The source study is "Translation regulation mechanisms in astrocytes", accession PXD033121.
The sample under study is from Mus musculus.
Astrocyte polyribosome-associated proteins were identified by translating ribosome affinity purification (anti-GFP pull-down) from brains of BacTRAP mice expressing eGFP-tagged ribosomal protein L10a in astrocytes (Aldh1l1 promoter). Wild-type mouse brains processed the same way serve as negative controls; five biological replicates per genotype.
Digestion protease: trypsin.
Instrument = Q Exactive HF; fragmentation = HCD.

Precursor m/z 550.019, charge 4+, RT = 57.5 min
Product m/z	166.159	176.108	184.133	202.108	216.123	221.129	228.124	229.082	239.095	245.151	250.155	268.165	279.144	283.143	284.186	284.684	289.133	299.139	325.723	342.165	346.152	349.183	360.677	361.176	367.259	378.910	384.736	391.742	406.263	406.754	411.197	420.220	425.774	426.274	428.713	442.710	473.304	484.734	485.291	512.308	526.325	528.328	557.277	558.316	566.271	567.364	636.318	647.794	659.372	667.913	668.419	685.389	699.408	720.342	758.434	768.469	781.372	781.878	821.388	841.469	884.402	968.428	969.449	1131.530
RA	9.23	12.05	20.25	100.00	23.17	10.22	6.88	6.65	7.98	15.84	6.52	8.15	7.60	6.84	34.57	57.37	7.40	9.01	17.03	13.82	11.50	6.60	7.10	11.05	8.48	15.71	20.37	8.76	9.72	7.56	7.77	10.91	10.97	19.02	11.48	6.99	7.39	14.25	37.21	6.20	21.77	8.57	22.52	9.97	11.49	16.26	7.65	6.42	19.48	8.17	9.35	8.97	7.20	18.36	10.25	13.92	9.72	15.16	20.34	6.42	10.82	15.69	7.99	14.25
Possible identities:
- FTC(cam)KVPGLYYFTYHASSR (confidence 99%)
Molecular formula: C103H145N25O27S
Explained intensity: 21%
Neutral mass: 2196.047 Da
Stretches of unproven order: F1-V5, P6-L8, S16-R18
Assigned peaks: a2 (221.129), y5(2+) (279.144), y3 (349.183), y6(2+) (360.677), y7(2+) (411.197), y4 (420.220), y8(2+) (484.734), y5 (557.277), y9(2+) (566.271), b5 (636.318), y10(2+) (647.794), y6 (720.342), y13(2+) (781.372), y13(2+) M+1 (781.878), y7 (821.388), y9 (1131.530)